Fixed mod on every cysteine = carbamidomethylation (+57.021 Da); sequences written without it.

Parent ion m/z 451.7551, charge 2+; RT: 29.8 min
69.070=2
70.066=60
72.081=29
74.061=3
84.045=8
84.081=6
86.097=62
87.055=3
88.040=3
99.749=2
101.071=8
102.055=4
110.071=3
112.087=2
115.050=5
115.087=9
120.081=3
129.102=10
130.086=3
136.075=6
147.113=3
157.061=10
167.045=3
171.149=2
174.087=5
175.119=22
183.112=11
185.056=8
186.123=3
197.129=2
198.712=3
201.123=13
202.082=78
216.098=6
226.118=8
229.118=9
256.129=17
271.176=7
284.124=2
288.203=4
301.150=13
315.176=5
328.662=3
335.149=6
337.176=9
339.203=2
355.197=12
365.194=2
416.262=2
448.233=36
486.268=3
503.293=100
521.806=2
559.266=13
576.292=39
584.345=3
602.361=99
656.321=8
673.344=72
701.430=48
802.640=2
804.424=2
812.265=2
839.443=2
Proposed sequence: SNVVSQLR
Match confidence: 99%
Other candidates: none found
Theoretical neutral mass: 901.4981 Da
Error: -2.7 ppm
Intensity explained: 55%
Cleavages seen: 6 of 7
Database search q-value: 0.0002
Assigned peaks:
m/z 503.293: y4
m/z 602.361: y5
m/z 202.082: b2
m/z 86.097: imm(L/I)
m/z 701.430: y6
m/z 72.081: imm(V)
m/z 175.119: y1
m/z 301.150: b3
m/z 185.056: b2-17
m/z 101.071: imm(Q)
m/z 84.045: imm(Q-17)
m/z 271.176: y2-17
m/z 216.098: internal-SQ
m/z 174.087: a2
m/z 288.203: y2
m/z 486.268: y4-17
m/z 584.345: y5-18
m/z 87.055: imm(N)
m/z 112.087: imm(R-17)
m/z 284.124: b3-17
m/z 416.262: y3

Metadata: Material from Schistosoma mansoni was analysed. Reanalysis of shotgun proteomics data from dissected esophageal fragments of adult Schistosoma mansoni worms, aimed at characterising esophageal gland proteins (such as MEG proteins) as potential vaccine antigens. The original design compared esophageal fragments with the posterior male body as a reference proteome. Sample conditions: material: esophageal fragment of adult worm; time: adult, 45 days after mouse infection. Proteins were cut into peptides with trypsin. Acquisition was done on Q Exactive HF.